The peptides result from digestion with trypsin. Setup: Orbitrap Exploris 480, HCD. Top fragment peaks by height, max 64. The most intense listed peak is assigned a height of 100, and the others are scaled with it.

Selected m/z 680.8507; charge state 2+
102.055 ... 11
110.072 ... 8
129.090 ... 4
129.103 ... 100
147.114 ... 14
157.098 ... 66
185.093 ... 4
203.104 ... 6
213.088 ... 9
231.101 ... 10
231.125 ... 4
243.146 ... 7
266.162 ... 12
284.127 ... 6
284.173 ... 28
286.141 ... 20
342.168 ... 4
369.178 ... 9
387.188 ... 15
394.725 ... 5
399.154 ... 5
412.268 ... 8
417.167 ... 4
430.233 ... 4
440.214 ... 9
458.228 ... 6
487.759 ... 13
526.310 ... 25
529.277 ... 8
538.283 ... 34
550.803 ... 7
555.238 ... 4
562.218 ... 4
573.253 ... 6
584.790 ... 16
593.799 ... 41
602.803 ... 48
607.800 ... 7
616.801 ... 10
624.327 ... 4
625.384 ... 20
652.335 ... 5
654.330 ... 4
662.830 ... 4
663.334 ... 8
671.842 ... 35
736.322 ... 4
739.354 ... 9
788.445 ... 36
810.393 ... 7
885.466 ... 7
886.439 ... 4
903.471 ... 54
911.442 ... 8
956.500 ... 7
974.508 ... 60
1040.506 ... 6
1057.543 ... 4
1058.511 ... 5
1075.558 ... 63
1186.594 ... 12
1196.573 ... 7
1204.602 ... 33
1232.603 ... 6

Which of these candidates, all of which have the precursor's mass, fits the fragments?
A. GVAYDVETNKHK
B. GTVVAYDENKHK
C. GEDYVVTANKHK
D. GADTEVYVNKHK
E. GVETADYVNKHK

Answer E: GVETADYVNKHK.

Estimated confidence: 99%
Fragment matches: imm(E) 102.055, imm(H) 110.072, a2 129.103, y1 147.114, b2 157.098, int. NK 243.146, y2-H2O 266.162, y2 284.173, b3 286.141, b4-H2O 369.178, b4 387.188, y6++ 394.725, y3 412.268, a5 430.233, b5-H2O 440.214, b5 458.228, y8++ 487.759, y4 526.310, y9-H2O++ 529.277, y9++ 538.283, b6-H2O 555.238, b6 573.253, y10-H2O++ 593.799, y10++ 602.803, b11++ 607.800, y5 625.384, y11++ 652.335, p-H2O++ 671.842, b7 736.322, y6 788.445, y7-H2O 885.466, y7-NH3 886.439, y7 903.471, y8-H2O 956.500, y8 974.508, y9-H2O 1057.543, y9 1075.558, y10-H2O 1186.594, b11-H2O 1196.573, y10 1204.602